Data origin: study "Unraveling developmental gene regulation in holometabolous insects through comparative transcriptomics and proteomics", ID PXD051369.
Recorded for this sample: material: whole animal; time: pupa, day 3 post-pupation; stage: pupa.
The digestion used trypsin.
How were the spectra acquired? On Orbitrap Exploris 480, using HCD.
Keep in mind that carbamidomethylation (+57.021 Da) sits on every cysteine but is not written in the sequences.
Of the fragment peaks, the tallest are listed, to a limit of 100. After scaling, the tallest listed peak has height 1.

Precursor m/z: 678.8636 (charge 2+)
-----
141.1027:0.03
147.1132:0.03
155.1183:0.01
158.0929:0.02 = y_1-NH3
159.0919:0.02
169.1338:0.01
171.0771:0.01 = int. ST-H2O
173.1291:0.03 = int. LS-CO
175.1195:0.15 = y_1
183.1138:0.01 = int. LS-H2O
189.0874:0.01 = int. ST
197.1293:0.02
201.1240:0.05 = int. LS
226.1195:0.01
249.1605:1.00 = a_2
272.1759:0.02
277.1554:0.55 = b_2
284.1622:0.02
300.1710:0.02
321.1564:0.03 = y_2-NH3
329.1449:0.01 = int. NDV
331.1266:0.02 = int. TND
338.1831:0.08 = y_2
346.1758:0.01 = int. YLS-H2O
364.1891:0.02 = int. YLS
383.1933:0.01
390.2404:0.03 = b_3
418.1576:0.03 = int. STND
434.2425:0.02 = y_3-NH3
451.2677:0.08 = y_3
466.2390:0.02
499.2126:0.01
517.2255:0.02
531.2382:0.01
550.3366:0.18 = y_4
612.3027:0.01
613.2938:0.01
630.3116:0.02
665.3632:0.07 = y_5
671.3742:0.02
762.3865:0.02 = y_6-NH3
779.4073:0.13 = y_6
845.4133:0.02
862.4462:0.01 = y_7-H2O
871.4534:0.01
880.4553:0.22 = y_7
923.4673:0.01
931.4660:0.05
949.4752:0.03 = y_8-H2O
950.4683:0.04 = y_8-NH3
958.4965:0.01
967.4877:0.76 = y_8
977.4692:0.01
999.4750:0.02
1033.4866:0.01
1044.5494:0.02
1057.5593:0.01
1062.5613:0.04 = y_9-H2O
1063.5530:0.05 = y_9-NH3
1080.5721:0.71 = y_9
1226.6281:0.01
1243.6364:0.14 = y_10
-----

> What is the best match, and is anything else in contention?
#1 IYLSTNDVIYR, probability 0.99

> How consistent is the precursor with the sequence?
Theoretical m/z 678.8615; mass error +3.0 ppm.

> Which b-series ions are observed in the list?
b2 and b3.

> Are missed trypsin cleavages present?
None were missed.

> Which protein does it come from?
Ommochrome-binding protein (A0A8R1WIS7), residues 260 to 270.